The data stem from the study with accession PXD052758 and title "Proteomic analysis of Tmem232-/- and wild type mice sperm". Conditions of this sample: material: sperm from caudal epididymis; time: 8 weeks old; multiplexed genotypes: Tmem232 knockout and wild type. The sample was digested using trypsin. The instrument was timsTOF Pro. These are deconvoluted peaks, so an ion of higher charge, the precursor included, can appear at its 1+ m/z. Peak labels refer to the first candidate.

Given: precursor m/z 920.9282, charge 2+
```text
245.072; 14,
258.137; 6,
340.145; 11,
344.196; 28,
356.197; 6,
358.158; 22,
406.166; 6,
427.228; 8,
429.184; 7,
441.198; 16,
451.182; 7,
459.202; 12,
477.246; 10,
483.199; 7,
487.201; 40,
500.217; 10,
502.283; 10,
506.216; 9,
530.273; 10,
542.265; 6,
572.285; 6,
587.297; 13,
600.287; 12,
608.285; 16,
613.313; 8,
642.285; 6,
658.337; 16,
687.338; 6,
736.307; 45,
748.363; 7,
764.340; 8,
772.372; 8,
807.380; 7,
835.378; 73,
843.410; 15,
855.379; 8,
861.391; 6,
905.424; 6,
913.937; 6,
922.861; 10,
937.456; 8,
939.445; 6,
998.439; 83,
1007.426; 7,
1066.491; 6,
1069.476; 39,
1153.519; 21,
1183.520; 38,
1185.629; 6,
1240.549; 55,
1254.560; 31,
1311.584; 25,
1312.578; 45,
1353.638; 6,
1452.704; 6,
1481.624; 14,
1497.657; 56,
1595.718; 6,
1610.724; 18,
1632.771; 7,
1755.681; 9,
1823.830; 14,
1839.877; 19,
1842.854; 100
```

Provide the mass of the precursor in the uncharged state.
Taking the proton mass 1.00728 off the m/z and then multiplying by 2 gives 1839.842 Da.

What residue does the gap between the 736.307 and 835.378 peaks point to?
Observed difference: 99.071. Matching residue: valine (V). Residue mass: 99.068.

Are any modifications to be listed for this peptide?
None.

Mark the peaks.
  506.216 y4
  736.307 y6
  835.378 y7
  998.439 y8
  1069.476 y9
  1183.520 y10
  1254.560 y11
  1311.584 y12
  1497.657 y13
  1610.724 y14
  344.196 b3
  530.273 b4
  587.297 b5
  658.337 b6
  772.372 b7
  843.410 b8
  502.283 a4
  429.184 int WGAN

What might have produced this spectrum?
1. MVIWGANAYVTEEDSR - confident, 99%

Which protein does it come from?
Serine hydrolase BPHL (Bphl, Q8R164), residues 159 to 174.

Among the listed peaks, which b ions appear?
b3, b4, b5, b6, b7 and b8.

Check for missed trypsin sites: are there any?
No missed cleavages.

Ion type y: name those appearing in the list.
y4, y6, y7, y8, y9, y10, y11, y12, y13 and y14.